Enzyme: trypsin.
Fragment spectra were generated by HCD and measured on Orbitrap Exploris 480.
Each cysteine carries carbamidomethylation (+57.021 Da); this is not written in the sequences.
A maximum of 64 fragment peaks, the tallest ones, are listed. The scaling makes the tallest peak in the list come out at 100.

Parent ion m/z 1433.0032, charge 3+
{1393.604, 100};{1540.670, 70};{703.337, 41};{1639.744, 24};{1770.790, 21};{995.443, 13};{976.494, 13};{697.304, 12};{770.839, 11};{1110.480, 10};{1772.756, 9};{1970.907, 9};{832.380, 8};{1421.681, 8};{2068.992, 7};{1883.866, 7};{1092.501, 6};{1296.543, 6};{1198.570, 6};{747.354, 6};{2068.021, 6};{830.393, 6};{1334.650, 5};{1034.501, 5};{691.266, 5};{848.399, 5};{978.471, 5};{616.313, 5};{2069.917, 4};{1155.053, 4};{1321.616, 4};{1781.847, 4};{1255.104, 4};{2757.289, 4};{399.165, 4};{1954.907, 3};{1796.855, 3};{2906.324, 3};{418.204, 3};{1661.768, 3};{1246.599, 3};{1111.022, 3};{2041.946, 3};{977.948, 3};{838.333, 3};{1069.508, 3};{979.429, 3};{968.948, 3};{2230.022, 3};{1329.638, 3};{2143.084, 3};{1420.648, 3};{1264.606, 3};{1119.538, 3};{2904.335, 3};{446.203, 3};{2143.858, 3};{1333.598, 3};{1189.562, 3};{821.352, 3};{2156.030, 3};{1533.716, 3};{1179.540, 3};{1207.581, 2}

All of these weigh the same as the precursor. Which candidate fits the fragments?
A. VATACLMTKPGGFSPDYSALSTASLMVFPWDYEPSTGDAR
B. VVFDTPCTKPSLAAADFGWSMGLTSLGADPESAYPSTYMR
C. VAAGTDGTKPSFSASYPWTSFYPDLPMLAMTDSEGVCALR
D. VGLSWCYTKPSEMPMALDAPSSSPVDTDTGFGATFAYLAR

A
The b and y ion matches total 28 for A, 0 for B, 1 for C and 3 for D.

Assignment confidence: confident, 99%
Peak identities:
* 418.204 = y4
* 703.337 = y7
* 832.380 = y8
* 995.443 = y9
* 1110.480 = y10
* 1296.543 = y11
* 1393.604 = y12
* 697.304 = y12 2+
* 1540.670 = y13
* 770.839 = y13 2+
* 1639.744 = y14
* 1770.790 = y15
* 1970.907 = y17
* 2041.946 = y18
* 2230.022 = y20
* 616.313 = b6
* 747.354 = b7
* 848.399 = b8
* 976.494 = b9
* 1334.650 = b13
* 1421.681 = b14
* 1796.855 = b17
* 1883.866 = b18
* 1954.907 = b19
* 977.948 = b19 2+
* 1034.501 = b20 2+
* 1207.581 = b24 2+
* 1329.638 = b26 2+
* 830.393 = b8-H2O
* 968.948 = b19-H2O 2+
* 1069.508 = b21-NH3 2+
* 1119.538 = b22-H2O 2+
* 1155.053 = b23-H2O 2+
* 1198.570 = b24-H2O 2+
* 1255.104 = b25-H2O 2+
* 399.165 = int(PWD)
* 446.203 = int(PGGFS)